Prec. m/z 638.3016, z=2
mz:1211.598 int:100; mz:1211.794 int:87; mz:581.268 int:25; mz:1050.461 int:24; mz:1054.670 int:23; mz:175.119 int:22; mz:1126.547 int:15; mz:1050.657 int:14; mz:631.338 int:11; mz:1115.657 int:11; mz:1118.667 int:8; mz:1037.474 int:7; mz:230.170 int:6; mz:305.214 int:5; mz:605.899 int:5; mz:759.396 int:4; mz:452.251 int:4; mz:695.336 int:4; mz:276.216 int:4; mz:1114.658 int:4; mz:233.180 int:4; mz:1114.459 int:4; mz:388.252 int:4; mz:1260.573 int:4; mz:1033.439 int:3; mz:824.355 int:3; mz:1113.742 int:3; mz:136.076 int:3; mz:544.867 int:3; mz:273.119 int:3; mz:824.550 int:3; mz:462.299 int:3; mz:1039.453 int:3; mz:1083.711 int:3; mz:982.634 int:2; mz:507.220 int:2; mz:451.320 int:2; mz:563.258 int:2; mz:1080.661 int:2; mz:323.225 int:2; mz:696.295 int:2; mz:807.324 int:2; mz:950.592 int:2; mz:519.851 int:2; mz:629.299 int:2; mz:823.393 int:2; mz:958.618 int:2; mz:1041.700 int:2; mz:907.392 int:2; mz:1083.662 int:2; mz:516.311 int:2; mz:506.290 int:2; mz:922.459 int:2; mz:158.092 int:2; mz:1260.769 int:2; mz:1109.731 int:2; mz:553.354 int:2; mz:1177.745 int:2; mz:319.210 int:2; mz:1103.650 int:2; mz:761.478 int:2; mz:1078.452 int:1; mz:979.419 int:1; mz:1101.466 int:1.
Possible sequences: {"(tmtpro)-M(ox)QDQYDR": "99%"}
Formula: C46[13C]7H83N13[15N]2O19S; Mass error: +0.0 ppm; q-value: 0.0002; Measured neutral mass: 1274.589 Da
Annotation:
136.076: immonium Y
158.092: y(1)-NH3
175.119: y(1)
273.119: y(2)-NH3
305.214: tag ion
452.251: b(1)
516.311: b(2)-CH4SO
563.258: y(4)-H2O
581.268: y(4)
629.299: prec-H2O++
631.338: b(3)-CH4SO
695.336: b(3)
696.295: y(5)
759.396: b(4)-CH4SO
807.324: y(6)-NH3
823.393: b(4)
824.355: y(6)
922.459: b(5)-CH4SO

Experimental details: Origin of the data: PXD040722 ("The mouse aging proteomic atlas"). The biological source of the sample is Mus musculus. Sample conditions: strain: C57BL/6J; genotype: wild type; mixed in run: ages 6, 15, 24 and 30 months. The peptides come from proteins digested with trypsin. Mass spectrometer used: Orbitrap Fusion Lumos.